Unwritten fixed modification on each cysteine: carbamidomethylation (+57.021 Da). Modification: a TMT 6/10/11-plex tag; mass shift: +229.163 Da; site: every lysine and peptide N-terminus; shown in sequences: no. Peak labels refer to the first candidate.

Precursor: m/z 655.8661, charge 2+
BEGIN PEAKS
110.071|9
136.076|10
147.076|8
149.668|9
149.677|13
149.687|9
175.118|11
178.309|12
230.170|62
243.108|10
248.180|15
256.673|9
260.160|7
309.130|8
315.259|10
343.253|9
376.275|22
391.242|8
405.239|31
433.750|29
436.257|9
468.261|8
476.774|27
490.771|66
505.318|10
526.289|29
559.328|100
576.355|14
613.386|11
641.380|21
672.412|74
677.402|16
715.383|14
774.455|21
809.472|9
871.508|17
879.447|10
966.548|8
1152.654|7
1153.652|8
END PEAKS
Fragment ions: 147.076 -> y1; 260.160 -> y2; 343.253 -> b1; 559.328 -> b3; 672.412 -> b4; 809.472 -> b5; 405.239 -> b5++; 433.750 -> b6++; 490.771 -> b7++; 526.289 -> b8++; 315.259 -> a1; 243.108 -> int. GNA; 309.130 -> int. HGN; 110.071 -> immonium H; 230.170 -> intact tag
Candidates:
1) LTDIHGNALQ	99%
Elemental formula: C54[13C]4H96N15[15N]O18
Monoisotopic mass: 1309.7193 Da
Intensity explained: 59%
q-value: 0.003
Source protein: 3'(2'),5'-bisphosphate nucleotidase 1 (Bpnt1, Q9Z0S1)
Location: 262-271
Termini: one end was not made by the enzyme

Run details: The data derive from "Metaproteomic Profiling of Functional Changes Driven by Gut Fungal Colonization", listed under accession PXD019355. The sample is from Mus musculus. Recorded for this sample: material: jejunal tissue. Protein cleavage by trypsin. Instrument: Orbitrap Fusion Lumos; fragmentation: HCD.